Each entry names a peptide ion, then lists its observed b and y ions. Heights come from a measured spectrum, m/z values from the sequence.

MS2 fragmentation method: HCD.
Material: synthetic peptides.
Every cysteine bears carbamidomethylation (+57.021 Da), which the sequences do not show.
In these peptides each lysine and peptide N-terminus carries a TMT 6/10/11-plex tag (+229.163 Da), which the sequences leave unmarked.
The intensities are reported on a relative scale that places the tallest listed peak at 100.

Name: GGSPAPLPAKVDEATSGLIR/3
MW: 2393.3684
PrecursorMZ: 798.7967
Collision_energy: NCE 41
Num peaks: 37
175.119 45 y1
287.192 11 b1
288.203 6 y2
344.213 15 b2
401.287 2 y3
431.245 58 b3
458.309 5 y4
528.298 6 b4
545.341 6 y5
599.335 100 b5
646.388 6 y6
667.913 12 b10(2+)
696.388 7 b6
709.414 5 y11(2+)
717.425 25 y7
744.933 2 y12(2+)
774.961 17 b12(2+)
793.459 40 y13(2+)
809.472 31 b7
839.482 7 b13(2+)
846.468 50 y8
850.001 2 y14(2+)
875.001 5 b14(2+)
898.528 14 y15(2+)
925.525 4 b15(2+)
961.495 17 y9
969.041 1 b16(2+)
977.562 4 b9
982.573 6 y17(2+)
997.552 8 b17(2+)
1054.094 2 b18(2+)
1054.599 2 y19(2+)
1060.563 15 y10
1417.821 4 y11
1488.858 3 y12
1585.911 15 y13
1796.048 2 y15

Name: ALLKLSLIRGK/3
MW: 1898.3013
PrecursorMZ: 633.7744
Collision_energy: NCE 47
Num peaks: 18
301.207 100 b1
351.745 3 y4(2+)
376.276 32 y1
414.291 68 b2
433.297 45 y2
442.820 19 b4(2+)
499.362 21 b5(2+)
527.375 35 b3
542.878 26 b6(2+)
589.398 8 y3
599.420 10 b7(2+)
686.974 7 y8(2+)
743.516 7 y9(2+)
815.566 5 y5
884.633 10 b4
902.598 7 y6
997.717 4 b5
1015.683 18 y7

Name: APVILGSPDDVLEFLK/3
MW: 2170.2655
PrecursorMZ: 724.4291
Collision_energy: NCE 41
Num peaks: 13
301.207 57 b1
376.276 86 y1
398.260 11 b2
489.360 50 y2
497.328 66 b3
610.413 100 b4
636.428 47 y3
723.497 44 b5
765.471 36 y4
780.518 32 b6
867.550 48 b7
878.555 26 y5
1194.657 20 b10

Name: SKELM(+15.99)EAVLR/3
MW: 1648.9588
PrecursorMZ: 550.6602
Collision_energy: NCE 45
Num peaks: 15
175.119 100 y1
288.203 10 y2
317.202 9 b1
337.734 8 b2(2+)
387.271 6 y3
402.255 52 b3(2+)
458.309 37 y4
458.797 33 b4(2+)
532.315 7 b5(2+)
587.351 16 y5
596.836 11 b6(2+)
632.355 4 b7(2+)
681.889 2 b8(2+)
803.503 4 b3
916.587 2 b4

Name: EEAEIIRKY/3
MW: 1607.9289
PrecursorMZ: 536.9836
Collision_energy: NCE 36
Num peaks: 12
182.081 7 y1
359.213 11 b1
461.308 32 y5(2+)
488.255 23 b2
535.806 11 b7(2+)
539.339 29 y2
559.292 33 b3
561.348 14 y7(2+)
625.869 19 y8(2+)
688.335 100 b4
801.419 42 b5
914.503 10 b6